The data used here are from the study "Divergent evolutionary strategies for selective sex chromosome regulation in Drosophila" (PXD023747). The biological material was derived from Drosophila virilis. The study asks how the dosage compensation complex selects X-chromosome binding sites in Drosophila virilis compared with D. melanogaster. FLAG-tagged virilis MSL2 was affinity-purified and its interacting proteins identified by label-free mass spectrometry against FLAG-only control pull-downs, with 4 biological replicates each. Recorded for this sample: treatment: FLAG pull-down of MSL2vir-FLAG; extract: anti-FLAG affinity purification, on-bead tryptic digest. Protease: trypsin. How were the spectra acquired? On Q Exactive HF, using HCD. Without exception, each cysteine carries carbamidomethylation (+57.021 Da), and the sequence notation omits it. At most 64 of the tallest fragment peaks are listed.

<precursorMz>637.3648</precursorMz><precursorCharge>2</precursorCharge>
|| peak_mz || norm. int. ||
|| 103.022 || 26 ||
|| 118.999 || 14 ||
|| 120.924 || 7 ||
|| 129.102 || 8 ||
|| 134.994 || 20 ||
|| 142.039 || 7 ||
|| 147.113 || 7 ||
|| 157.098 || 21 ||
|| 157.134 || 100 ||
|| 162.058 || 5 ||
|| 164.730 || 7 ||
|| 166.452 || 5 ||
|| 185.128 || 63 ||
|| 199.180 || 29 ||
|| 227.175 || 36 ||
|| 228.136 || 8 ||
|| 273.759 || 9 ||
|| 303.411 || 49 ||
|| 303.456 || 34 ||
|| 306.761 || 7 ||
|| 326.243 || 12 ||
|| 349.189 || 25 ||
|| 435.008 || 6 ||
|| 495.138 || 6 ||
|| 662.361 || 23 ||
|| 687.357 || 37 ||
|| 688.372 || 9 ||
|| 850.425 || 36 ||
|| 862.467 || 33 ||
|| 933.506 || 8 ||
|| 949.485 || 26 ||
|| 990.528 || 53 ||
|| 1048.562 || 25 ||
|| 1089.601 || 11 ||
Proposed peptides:
* AIVGASLAEIMAK | 0.99
Modified residues: none; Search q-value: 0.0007; Organism: Drosophila virilis; Precursor neutral mass: 1272.715 Da; Order not shown by the fragments: A1-I2, S6-L7, A8-I10, M11-A12
Interpreted peaks:
129.102  y1-H2O
147.113  y1
157.098  int. VG
157.134  a2
185.128  b2
228.136  int. VGA
349.189  y3
662.361  y6
862.467  y8
933.506  y9
990.528  y10
1089.601  y11